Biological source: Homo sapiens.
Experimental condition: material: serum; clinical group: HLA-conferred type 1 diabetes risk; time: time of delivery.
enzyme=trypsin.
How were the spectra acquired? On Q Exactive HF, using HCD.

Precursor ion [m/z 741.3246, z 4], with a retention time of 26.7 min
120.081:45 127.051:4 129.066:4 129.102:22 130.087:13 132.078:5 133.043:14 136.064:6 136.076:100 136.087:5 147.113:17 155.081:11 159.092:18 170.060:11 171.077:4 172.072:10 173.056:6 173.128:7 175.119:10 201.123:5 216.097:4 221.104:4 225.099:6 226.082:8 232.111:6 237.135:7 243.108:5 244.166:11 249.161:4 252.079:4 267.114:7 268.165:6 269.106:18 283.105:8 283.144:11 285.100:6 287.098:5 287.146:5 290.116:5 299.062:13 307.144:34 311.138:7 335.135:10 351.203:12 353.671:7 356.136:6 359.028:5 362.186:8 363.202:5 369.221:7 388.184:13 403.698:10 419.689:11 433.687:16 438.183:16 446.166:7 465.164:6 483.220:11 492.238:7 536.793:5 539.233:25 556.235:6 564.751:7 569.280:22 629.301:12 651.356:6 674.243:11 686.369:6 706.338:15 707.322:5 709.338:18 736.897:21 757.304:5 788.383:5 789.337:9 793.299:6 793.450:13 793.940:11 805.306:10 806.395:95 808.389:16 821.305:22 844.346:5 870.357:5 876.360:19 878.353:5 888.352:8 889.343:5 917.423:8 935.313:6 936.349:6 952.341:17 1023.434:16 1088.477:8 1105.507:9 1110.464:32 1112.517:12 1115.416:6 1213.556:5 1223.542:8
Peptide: (carb)-SRPANHC(cam)VYFYGDEISFSC(cam)HETSR
Confidence: 0.80
Explained peaks:
immonium Y: 136.076
immonium F: 120.081
y9: 1110.464
b5: 569.280
y7: 876.360
b7++: 433.687
y8: 1023.434
b6: 706.338
immonium C(cam): 133.043
y5: 629.301
b8++: 483.220
y1: 175.119
y6: 789.337
y10: 1223.542
b9++: 564.751
b6++: 353.671
y4: 492.238
b9-NH3++: 556.235
int. YGDE: 465.164
y3: 363.202
b2: 287.146
y14++: 844.346
b14++: 870.357